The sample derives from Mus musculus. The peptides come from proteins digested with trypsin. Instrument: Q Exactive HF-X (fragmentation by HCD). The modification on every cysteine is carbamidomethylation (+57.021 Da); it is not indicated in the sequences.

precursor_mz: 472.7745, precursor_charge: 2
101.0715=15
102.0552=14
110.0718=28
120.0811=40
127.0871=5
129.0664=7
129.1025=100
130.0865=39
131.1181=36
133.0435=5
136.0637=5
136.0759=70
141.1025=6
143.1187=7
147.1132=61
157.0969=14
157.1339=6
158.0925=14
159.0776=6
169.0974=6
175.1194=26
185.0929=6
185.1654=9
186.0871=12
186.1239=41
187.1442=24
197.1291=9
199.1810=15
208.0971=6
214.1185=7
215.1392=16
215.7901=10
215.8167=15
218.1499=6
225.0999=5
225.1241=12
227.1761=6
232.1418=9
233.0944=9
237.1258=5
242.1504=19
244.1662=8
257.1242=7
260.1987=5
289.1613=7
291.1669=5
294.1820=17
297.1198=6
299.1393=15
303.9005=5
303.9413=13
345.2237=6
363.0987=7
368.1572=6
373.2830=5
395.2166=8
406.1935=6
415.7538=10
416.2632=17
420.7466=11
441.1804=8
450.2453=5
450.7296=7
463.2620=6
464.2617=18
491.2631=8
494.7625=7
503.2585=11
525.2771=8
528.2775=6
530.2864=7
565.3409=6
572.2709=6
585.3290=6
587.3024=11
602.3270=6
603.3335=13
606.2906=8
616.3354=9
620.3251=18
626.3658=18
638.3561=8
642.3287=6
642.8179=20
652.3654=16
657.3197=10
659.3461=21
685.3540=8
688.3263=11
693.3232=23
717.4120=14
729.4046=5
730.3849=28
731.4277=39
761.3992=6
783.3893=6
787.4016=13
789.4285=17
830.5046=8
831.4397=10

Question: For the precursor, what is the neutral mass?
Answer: 943.534 Da. Working: subtract the proton mass 1.00728 from the m/z, then multiply by 2.

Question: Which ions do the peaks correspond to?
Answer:
  129.1025 y1-H2O
  130.0865 y1-NH3
  147.1132 y1
  186.1239 a2
  214.1185 b2
  260.1987 y2
  373.2830 y3
  415.7538 y7++
  464.2617 parent-NH3++
  572.2709 b5
  585.3290 y5-H2O
  603.3335 y5
  685.3540 b6
  731.4277 y6
  830.5046 y7

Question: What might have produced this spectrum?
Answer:
1. NVKDDLLK 0.99
Likely interfering peptide: KQLAAGGVSDCLAK, 3+, precursor 473.26. Ions: y2 218.1499, y4 491.2631, y5 606.2906, b7 626.3658, y6 693.3232